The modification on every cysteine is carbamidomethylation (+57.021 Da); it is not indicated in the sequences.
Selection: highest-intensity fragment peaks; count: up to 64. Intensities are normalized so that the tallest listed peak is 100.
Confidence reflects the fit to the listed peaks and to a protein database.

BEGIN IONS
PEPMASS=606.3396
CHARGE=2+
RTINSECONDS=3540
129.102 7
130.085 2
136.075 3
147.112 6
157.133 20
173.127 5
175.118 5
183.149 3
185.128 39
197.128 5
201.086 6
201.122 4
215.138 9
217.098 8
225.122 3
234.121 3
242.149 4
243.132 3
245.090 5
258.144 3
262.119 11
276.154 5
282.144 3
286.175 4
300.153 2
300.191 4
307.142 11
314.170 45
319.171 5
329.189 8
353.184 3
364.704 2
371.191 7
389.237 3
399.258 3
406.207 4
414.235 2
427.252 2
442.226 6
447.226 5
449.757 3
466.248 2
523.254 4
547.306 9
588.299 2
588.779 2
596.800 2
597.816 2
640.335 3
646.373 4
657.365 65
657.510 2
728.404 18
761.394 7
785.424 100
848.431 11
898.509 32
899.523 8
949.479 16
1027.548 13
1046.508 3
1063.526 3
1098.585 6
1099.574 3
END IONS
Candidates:
1. LAEIGAPIQGSR [very strong, 99%]
Mods: none
Precursor mass error: -1.9 ppm
Intensity explained: 69%
Cleavages seen: 9 of 11
Precursor neutral mass: 1210.665 Da
Annotated peaks: y1 (175.118), y3 (319.171), y4 (447.226), y6 (657.365), y6(2+) (329.189), y7 (728.404), y7(2+) (364.704), y8 (785.424), y9 (898.509), y9(2+) (449.757), y10 (1027.548), y11 (1098.585), b2 (185.128), b3 (314.170), b4 (427.252), y6-NH3 (640.335), a2 (157.133), a3 (286.175), a4 (399.258), int AE (201.086), int EI-CO (215.138), int EI-H2O (225.122), int IQ (242.149), int EI (243.132), int EIG-H2O (282.144), int EIG (300.153), int AEIG (371.191)
Further peaks fit a co-eluting peptide: FNTSDVSAIEK, 2+, precursor 605.80. Ions: y1 (147.112), b2 (262.119), y2 (276.154), y3 (389.237), y5 (547.306), y6 (646.373), y8 (848.431), y9 (949.479), y10 (1063.526)

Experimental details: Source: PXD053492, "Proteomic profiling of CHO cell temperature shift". Source species: Cricetulus griseus. Conditions of this sample: strain: CHO-K1 (monoclonal antibody producing); material: cells; medium: SFM-II; treatment: temperature shift to 31 °C. Digestion: trypsin. The instrument in this experiment was Orbitrap Eclipse; ions were fragmented by HCD.